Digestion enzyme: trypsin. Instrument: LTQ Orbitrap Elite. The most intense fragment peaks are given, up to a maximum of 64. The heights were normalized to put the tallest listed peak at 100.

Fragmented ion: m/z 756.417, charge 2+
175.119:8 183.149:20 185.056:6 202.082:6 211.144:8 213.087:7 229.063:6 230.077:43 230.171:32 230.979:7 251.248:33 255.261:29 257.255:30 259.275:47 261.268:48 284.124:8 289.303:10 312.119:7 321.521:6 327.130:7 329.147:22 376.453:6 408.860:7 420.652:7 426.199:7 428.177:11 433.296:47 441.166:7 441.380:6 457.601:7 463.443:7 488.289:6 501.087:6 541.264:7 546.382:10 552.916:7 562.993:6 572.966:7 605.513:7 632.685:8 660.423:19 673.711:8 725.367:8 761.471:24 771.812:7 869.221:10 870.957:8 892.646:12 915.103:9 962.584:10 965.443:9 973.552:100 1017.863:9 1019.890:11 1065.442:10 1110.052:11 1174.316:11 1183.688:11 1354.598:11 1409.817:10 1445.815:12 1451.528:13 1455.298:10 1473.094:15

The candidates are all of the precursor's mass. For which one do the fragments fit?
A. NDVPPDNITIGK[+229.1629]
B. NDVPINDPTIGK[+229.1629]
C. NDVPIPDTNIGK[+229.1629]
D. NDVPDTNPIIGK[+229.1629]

Option C.

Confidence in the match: very strong
Marked peaks: 433.296 y2, 546.382 y3, 660.423 y4, 761.471 y5, 973.552 y7, 1183.688 y9, 230.077 b2, 329.147 b3, 426.199 b4, 312.119 b3-NH3, 202.082 a2, 428.177 int PDTN, 541.264 int PDTNI, 230.171 tag ion